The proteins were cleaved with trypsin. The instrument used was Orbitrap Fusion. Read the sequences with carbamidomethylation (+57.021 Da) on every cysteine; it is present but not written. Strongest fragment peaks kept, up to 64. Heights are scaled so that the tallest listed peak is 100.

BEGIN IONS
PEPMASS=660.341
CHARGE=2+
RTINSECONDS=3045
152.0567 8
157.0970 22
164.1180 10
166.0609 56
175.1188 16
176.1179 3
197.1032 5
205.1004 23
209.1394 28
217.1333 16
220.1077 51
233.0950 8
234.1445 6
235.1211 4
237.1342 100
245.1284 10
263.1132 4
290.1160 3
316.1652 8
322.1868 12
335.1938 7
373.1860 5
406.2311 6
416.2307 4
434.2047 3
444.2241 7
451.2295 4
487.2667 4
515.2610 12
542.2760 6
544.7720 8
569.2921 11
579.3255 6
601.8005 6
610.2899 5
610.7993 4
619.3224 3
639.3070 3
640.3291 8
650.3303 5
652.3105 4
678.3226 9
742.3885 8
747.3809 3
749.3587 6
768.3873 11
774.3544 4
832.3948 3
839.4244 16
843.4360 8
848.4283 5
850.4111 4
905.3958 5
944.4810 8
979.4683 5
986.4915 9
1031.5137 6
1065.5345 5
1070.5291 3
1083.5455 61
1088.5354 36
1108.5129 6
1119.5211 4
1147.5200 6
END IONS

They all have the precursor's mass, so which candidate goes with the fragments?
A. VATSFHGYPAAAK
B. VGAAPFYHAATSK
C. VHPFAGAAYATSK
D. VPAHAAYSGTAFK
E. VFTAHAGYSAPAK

C
A count of matched b and y ions gives 2 for A, 5 for B, 12 for C, 1 for D and 2 for E.

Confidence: firm, 99%
Peak labels: 237.1342 b2; 1083.5455 y11; 209.1394 a2; 839.4244 y9; 515.2610 internal PFAGAA; 569.2921 y5; 768.3873 y8; 986.4915 y10; 640.3291 y6; 316.1652 internal PFA; 444.2241 internal PFAGA; 335.1938 y3; 406.2311 y4; 601.8005 y12-H2O 2+; 542.2760 y11 2+; 234.1445 y2; 373.1860 internal PFAG; 1065.5345 y11-H2O; 610.7993 y12 2+
Probably mixed in: TMGSTTYKEFR (2+), giving 175.1188 y1; 233.0950 b2; 290.1160 b3; 322.1868 y2; 451.2295 y3; 579.3255 y4; 742.3885 y5; 843.4360 y6; 944.4810 y7; 1031.5137 y8; 1088.5354 y9